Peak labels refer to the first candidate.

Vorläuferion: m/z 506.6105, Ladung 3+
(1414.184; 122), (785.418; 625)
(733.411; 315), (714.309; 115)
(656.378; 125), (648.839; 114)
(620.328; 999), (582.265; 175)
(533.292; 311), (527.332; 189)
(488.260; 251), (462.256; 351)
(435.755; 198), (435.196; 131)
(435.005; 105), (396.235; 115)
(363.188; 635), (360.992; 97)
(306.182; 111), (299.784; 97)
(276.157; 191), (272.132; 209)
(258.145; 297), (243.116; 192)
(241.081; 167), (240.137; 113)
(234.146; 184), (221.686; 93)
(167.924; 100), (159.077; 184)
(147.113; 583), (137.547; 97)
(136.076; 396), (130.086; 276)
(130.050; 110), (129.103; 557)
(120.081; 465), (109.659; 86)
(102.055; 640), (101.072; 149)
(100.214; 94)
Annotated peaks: 620.328: y6 | 102.055: imm(E) | 363.188: y3 | 785.418: b6 | 147.113: y1 | 129.103: y1-18 | 462.256: y4 | 733.411: y7 | 533.292: y5 | 258.145: y2-18 | 130.086: y1-17 | 276.157: y2 | 527.332: b4 | 159.077: int(SA) | 656.378: b5
Shortlist: {"RKLEEELSAVSEK": "99%"}
Modifications: none | Calculated monoisotopic mass: 1516.8097 Da | Explained intensity: 61% | Bonds covered: 9 of 12 | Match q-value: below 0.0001 | Source protein: Chromosome partition protein Smc (smc, P51834) | Position in protein: 771-783 | Organism: Bacillus subtilis | Precursor neutral mass: 1516.810 Da

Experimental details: Sample: Bacillus subtilis subsp. subtilis str. 168. Experimental condition: strain: 168. Enzyme: trypsin. Measurements were performed with Q Exactive as the instrument.